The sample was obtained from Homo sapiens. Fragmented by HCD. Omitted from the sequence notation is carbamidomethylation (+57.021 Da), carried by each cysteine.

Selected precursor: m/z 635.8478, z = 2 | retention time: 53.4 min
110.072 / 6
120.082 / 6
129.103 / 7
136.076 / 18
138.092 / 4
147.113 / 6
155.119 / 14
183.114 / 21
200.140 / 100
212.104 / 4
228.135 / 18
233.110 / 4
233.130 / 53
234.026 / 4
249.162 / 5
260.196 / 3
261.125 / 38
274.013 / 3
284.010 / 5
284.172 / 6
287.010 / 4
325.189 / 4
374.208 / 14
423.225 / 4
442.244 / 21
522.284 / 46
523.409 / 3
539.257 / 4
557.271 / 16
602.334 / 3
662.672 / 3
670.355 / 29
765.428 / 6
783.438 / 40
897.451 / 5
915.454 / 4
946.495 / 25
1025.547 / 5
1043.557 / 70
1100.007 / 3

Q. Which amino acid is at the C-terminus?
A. Lysine, i.e. K.

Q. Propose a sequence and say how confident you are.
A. NLPYLIDGTHK
Confidence: confident, 99%
Close rivals: n/a

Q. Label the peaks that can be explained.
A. 110.07: H immonium, 129.10: y1-H2O, 136.08: Y immonium, 147.11: y1, 200.14: a2, 228.14: b2, 233.13: internal-PY-CO, 261.13: internal-PY, 284.17: y2, 325.19: b3, 374.21: internal-LPY, 442.24: y4, 522.28: y9 2+, 539.26: y5-H2O, 557.27: y5, 670.36: y6, 765.43: y7-H2O, 783.44: y7, 946.50: y8, 1025.55: y9-H2O, 1043.56: y9

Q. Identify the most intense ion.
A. The m/z 200.140 peak is a2, meaning the first 2 residues (NL), charge 1+, minus CO.